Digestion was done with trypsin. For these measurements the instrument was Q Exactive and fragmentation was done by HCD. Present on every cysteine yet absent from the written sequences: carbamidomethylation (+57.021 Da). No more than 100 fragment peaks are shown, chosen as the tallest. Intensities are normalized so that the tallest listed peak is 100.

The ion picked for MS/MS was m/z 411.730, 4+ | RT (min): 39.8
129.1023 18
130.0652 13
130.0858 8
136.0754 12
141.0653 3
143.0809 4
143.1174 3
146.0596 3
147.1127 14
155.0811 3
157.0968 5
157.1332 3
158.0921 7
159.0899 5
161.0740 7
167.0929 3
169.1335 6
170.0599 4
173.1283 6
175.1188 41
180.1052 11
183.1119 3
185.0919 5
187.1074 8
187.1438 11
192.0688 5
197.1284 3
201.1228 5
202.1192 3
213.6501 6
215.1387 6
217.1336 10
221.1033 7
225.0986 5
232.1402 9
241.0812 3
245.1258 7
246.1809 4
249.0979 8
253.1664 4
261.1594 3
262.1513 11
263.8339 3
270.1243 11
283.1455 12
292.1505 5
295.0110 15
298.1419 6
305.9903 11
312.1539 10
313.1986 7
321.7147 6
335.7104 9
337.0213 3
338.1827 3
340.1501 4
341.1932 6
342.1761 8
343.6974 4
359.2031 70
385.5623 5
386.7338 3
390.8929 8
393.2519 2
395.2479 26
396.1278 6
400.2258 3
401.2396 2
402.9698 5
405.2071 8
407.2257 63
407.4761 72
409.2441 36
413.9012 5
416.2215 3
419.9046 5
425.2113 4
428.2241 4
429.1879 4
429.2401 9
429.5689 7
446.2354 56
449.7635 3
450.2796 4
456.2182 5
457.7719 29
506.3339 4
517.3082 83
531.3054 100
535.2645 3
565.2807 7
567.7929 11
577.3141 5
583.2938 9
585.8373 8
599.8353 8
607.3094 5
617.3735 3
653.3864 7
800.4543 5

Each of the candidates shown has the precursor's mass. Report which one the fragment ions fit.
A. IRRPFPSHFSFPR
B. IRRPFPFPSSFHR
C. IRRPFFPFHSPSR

C

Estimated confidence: 99%
Peak annotations: 175.1188 (y1), 262.1513 (y2), 359.2031 (y3), 180.1052 (y3^2), 446.2354 (y4), 583.2938 (y5), 292.1505 (y5^2), 213.6501 (b3^2), 335.7104 (b5^2), 409.2441 (b6^2), 457.7719 (b7^2), 531.3054 (b8^2), 599.8353 (b9^2), 400.2258 (b9^3), 429.2401 (b10^3), 158.0921 (y1-NH3), 245.1258 (y2-NH3), 341.1932 (y3-H2O), 342.1761 (y3-NH3), 428.2241 (y4-H2O), 565.2807 (y5-H2O), 283.1455 (y5-H2O^2), 405.2071 (y7-H2O^2), 253.1664 (b2-NH3), 653.3864 (b5-NH3), 800.4543 (b6-NH3), 407.2257 (precursor-H2O^4), 157.0968 (int SP-CO), 185.0919 (int SP), 225.0986 (int HS), 407.4761 (precursor-H2O^4 M+1)